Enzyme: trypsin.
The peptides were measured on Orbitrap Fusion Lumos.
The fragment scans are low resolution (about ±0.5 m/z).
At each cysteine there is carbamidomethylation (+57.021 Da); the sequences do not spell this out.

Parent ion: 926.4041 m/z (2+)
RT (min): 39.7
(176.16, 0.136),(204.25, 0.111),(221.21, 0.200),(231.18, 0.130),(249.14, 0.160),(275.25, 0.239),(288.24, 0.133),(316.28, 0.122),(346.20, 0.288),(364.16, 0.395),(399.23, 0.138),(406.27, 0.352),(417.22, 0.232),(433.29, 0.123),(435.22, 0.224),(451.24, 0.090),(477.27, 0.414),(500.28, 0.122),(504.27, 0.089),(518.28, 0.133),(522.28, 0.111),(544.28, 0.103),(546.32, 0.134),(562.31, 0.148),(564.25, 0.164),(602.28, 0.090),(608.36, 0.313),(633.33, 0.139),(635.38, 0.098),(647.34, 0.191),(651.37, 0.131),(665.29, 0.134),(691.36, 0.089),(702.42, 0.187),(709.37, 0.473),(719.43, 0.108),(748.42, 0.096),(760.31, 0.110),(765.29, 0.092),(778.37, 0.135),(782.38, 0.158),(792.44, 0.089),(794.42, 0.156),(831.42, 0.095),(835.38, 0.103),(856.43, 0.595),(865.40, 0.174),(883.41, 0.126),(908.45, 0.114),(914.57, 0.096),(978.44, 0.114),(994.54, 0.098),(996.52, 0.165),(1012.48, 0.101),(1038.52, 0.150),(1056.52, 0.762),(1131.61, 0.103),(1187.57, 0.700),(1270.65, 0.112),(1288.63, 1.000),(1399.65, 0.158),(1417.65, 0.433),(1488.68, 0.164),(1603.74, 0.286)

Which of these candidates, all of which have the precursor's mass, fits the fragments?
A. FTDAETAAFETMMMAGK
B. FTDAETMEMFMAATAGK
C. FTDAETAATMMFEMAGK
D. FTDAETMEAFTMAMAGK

D = FTDAETMEAFTMAMAGK. Matches among the b and y ions: 14 for A, 15 for B, 15 for C and 19 for D.

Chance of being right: 0.99
Labelled peaks: 204.25 is y2, 221.21 is a2, 231.18 is b2-H2O, 249.14 is b2, 275.25 is y3, 346.20 is b3-H2O, 364.16 is b3, 406.27 is y4, 417.22 is b4-H2O, 435.22 is b4, 477.27 is y5, 546.32 is b5-H2O, 564.25 is b5, 608.36 is y6, 647.34 is b6-H2O, 665.29 is b6, 691.36 is y7-H2O, 709.37 is y7, 778.37 is b7-H2O, 856.43 is y8, 978.44 is b9-H2O, 996.52 is b9, 1038.52 is y10-H2O, 1056.52 is y10, 1187.57 is y11, 1288.63 is y12, 1399.65 is y13-H2O, 1417.65 is y13, 1488.68 is y14, 1603.74 is y15